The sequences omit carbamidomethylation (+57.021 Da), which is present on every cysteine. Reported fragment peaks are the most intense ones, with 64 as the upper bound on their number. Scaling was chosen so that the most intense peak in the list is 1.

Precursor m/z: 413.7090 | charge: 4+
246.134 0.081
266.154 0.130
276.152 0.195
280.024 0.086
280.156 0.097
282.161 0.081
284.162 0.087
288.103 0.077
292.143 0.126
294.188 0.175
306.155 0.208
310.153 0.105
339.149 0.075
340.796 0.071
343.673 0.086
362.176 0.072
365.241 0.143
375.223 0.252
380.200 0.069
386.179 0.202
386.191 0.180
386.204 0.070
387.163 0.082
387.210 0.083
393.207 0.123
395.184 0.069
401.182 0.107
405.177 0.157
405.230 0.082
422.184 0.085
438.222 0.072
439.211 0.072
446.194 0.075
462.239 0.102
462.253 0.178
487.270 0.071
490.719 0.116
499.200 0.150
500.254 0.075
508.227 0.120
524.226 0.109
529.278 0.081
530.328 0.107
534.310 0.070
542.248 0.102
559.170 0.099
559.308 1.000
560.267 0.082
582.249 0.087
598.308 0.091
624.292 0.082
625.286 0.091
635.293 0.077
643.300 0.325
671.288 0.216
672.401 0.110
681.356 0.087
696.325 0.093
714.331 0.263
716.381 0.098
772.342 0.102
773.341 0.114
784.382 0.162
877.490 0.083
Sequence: ATHFWAEHLPSVEK
Assignment confidence: 99%
Other possibilities: none found
Mods: none; Calculated mass: 1650.8154 Da; Error: -5.2 ppm; Explained intensity: 47%; Backbone bonds with an ion: 10 of 13; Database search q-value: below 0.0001; Protein match: Alpha/beta hydrolase family protein (CCNA_01943, A0A0H3C8L2); Position in protein: 188-201; Taxon: Caulobacter vibrioides; Measured neutral mass: 1650.807 Da; Order not fixed by the main ion series: A1-H3, E13-K14
Fragment annotation: 559.308: y5 | 643.300: b5 | 714.331: b6 | 375.223: y3 | 386.179: THF internal | 276.152: y2 | 462.253: y4 | 292.143: b3-H2O | 490.719: b8(2+) | 672.401: y6 | 524.226: WAEH internal | 310.153: b3 | 542.248: HFWA internal | 280.156: y5(2+) | 696.325: b6-H2O | 598.308: y10(2+) | 625.286: b5-H2O | 284.162: PSV internal | 387.163: WAE internal | 405.230: y7(2+) | 282.161: a3 | 439.211: b4-H2O

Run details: Organism of origin: Caulobacter vibrioides NA1000. Sample conditions: strain: NA1000; material: whole cells. Enzyme: trypsin. The instrument in this experiment was timsTOF Pro.